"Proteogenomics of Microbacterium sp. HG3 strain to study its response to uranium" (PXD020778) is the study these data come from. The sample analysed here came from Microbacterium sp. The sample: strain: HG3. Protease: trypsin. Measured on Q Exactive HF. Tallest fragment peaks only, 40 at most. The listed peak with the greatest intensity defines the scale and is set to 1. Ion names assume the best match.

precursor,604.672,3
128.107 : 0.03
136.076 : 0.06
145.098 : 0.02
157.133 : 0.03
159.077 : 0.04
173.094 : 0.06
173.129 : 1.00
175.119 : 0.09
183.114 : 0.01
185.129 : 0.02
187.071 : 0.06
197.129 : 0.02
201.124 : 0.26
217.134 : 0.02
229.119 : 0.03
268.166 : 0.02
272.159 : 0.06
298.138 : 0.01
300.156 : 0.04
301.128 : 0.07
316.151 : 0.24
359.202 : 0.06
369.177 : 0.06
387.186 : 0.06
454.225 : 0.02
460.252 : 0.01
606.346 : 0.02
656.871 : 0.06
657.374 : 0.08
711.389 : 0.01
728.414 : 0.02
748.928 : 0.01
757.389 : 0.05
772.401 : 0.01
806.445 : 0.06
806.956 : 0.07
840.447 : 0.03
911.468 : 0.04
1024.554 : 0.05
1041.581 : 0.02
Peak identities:
ion	m/z
y1 +R	175.12
y3 +PS	359.20
y6 +AAR	657.37
y7 +A	728.41
y10 +IAE	1041.58
y12 2+ +AV	606.35
y13 2+ +T	656.87
y15 2+ +AL	748.93
y16 2+ +D	806.45
b2 +SL	201.12
b3 +D	316.15
b4 +A	387.19
y7-NH3	711.39
y9-NH3	911.47
y10-NH3	1024.55
b2-H2O	183.11
b3-H2O	298.14
b4-H2O	369.18
a2	173.13
internal TA-CO	145.10
internal AL-CO	157.13
internal DA-CO	159.08
internal TA	173.09
internal AL	185.13
internal DA	187.07
internal LD	229.12
internal TAV	272.16
internal LDA	300.16
Peptide: SLDALTAVIAEAAARPSR (prob. 99%)
PTMs: none
Chemical formula: C77H134N24O26
Calculated mass: 1810.9901 Da
Backbone bonds with an ion: 10 of 17
Order not fixed by the main ion series: S1-L2, A7-V8, I9-E11, A13-R15, P16-S17